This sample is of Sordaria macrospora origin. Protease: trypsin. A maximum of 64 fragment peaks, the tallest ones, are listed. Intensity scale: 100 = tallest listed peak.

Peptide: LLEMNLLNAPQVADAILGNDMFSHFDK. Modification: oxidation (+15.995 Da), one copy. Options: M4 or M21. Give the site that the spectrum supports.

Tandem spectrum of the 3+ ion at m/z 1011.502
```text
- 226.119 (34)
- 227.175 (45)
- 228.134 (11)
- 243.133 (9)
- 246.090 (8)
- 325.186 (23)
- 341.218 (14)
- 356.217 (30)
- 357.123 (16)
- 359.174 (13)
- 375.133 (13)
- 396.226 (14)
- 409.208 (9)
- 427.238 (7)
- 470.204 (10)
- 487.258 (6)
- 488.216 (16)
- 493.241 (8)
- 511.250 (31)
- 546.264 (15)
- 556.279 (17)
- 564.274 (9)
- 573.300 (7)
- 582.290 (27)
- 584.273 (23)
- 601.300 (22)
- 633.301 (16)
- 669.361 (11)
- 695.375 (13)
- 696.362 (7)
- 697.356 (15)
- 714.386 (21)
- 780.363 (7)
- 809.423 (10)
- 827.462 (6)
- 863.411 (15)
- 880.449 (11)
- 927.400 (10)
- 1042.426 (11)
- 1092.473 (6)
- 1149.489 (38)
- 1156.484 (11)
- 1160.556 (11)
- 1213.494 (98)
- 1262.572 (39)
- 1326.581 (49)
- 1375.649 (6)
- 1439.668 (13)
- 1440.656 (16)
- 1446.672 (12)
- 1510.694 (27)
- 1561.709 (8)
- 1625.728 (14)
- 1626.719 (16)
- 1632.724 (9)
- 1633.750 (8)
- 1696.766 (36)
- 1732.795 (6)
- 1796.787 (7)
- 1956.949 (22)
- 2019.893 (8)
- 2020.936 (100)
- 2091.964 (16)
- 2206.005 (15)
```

The peptide is LLEMNLLNAPQVADAILGNDM[Oxidation]FSHFDK; the site is M21. Compatible with y10+ at 1213.494, y11+ at 1326.581 and y18+ at 2020.936: M21. Not compatible: M4.

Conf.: near certain, 99%
Fragment ions:
| m/z | ion |
|---|---|
| 226.119 | int PQ |
| 227.175 | b2+ |
| 228.134 | int NL |
| 243.133 | int LE |
| 246.090 | int MN |
| 325.186 | int PQV |
| 341.218 | int NLL |
| 356.217 | b3+ |
| 357.123 | int EMN-H2O |
| 359.174 | int MNL |
| 375.133 | int EMN |
| 396.226 | int LNAP |
| 409.208 | y3+ |
| 487.258 | b4+ |
| 488.216 | int LEMN |
| 511.250 | int PQVAD |
| 546.264 | y4+ |
| 582.290 | int PQVADA |
| 584.273 | b5-NH3+ |
| 601.300 | b5+ |
| 633.301 | y5+ |
| 697.356 | b6-NH3+ |
| 714.386 | b6+ |
| 780.363 | y6+ |
| 827.462 | b7+ |
| 927.400 | y7+ |
| 1042.426 | y8+ |
| 1092.473 | y9-CH4SO+ |
| 1149.489 | y10-CH4SO+ |
| 1156.484 | y9+ |
| 1213.494 | y10+ |
| 1262.572 | y11-CH4SO+ |
| 1326.581 | y11+ |
| 1439.668 | y12+ |
| 1510.694 | y13+ |
| 1625.728 | y14+ |
| 1626.719 | y14+ iso1 |
| 1696.766 | y15+ |
| 1956.949 | y18-CH4SO+ |
| 2020.936 | y18+ |
| 2091.964 | y19+ |
| 2206.005 | y20+ |